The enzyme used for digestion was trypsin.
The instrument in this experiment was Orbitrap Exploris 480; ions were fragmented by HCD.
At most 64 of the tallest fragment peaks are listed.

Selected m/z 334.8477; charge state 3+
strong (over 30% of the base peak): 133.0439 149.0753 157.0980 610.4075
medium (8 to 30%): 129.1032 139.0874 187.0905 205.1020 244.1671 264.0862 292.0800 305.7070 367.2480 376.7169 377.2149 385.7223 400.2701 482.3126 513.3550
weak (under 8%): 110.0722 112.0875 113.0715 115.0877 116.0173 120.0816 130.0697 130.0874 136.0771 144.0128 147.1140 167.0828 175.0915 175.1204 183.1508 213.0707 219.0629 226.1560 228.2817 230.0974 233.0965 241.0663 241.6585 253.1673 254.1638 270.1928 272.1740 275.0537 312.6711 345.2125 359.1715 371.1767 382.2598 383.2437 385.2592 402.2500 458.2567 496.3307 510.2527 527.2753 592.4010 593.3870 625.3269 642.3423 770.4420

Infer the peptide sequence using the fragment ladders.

The uncharged mass of the precursor at m/z 334.8477 (3+) is 1001.521 Da.

From a start of water plus a proton (19.018), the y ions read from the C-terminal end:
y1 147.1140: +128.0962 = K
y2 244.1671: +97.0531 = P
y3 400.2701: +156.1030 = R
y4 513.3550: +113.0849 = L/I
y5 610.4075: +97.0525 = P
y6 770.4420: +160.0345 = C(+57.02)
Last y ion to whole peptide (MH+): 232.09 = tentatively M + T, order unknown

The steps fix (232.09 Da)C[Carbamidomethyl]PLRPK, where a mass stands for residues that they leave open. L stands for leucine or isoleucine, which have the same mass.

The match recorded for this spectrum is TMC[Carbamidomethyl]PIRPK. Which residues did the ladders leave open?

TM weighs 232.088, for the gap of 232.09.
The whole peptide comes to 1001.515 Da, against 1001.521 measured.

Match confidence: 99%
Fragment matches:
- Imm-R-NH3, 112.09
- y1-H2O, 129.10
- y1-NH3, 130.09
- Imm-C(cam), 133.04
- y1, 147.11
- a2, 205.10
- y2-H2O, 226.16
- b2, 233.10
- y2, 244.17
- internal RP, 254.16
- internal MC[Carbamidomethyl]-CO, 264.09
- internal IR, 270.19
- internal MC[Carbamidomethyl], 292.08
- y5++, 305.71
- internal PIR, 367.25
- internal C[Carbamidomethyl]PI, 371.18
- y6-NH3++, 377.21
- y3-H2O, 382.26
- y3-NH3, 383.24
- y6++, 385.72
- y3, 400.27
- y4-NH3, 496.33
- y4, 513.36
- internal C[Carbamidomethyl]PIR, 527.28
- y5-NH3, 593.39
- y5, 610.41
- y6, 770.44